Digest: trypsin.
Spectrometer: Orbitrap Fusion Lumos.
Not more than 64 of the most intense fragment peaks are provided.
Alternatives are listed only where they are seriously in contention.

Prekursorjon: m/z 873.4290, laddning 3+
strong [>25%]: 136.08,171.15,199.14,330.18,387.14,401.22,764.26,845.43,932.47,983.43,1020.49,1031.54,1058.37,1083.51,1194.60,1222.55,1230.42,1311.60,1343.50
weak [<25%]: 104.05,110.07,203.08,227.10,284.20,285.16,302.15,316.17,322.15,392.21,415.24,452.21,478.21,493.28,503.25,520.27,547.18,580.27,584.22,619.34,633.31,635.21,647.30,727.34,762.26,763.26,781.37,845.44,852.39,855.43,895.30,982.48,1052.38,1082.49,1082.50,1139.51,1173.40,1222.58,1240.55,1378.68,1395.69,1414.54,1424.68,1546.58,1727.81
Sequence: SDPSGHLTGMVGTALYVSPEVQGSTK
ID confidence: firm, 99%
Modifications: none | Elemental formula: C112H180N30O40S | Mass error: -1.6 ppm | Matched intensity: 32% | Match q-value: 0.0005 | Stretches of unproven order: S1-M10, P19-E20, G23-K26
Annotation: 932.47 y9, 1031.54 y10, 1194.60 y11, 983.43 b10, 136.08 Imm-Y, 1222.55 b13-18, 1311.60 b14, 619.34 y6, 392.21 y4, 520.27 y5, 1424.68 b15, 647.30 b14-18^2, 1082.49 b11, 1240.55 b13, 110.07 Imm-H, 845.44 y8, 503.25 y5-17, 1139.51 b12, 104.05 Imm-M